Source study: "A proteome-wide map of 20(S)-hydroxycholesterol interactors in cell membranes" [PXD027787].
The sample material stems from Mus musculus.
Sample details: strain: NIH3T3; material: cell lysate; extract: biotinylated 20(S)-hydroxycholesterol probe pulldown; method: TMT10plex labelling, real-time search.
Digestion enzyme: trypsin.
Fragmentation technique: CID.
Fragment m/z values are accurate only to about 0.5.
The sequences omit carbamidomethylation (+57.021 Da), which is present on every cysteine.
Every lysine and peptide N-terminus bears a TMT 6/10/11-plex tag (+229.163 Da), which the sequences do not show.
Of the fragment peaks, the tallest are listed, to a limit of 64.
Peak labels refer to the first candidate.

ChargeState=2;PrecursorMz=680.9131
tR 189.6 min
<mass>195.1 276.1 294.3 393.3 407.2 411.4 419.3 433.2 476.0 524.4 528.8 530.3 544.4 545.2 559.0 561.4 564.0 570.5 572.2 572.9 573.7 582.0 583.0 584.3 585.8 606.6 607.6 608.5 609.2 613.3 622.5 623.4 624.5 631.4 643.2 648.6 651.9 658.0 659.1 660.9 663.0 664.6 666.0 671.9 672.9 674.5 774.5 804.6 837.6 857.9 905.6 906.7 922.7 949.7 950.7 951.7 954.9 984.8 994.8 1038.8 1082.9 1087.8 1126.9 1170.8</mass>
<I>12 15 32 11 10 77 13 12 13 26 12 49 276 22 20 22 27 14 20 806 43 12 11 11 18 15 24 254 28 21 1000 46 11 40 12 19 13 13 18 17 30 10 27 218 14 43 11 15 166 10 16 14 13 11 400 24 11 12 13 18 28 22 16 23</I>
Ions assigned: y4+ 411.4 | y5+ +L 524.4 | b3+ +FLA 561.4 | b4+ +L 674.5 | b5+ +Y 837.6 | b6+ +L 950.7 | b7+ +H 1087.8 | b8++ +G 572.9 | b9++ +V 622.5 | b7++ or b3-NH3+ 544.4 | precursor-H2O++ 671.9 | b6+ M+1 951.7
Top candidate: FLALYLHGVV
Probability: 99%
Chemical formula: C65[13C]4H106N13[15N]O14 | Explained intensity: 72% | Backbone bonds with an ion: 7 of 9 | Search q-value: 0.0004 | From protein: Large ribosomal subunit protein mL37 (Mrpl37, Q921S7) | Position in protein: 414-423 | Residues whose order the peaks leave open: F1-A3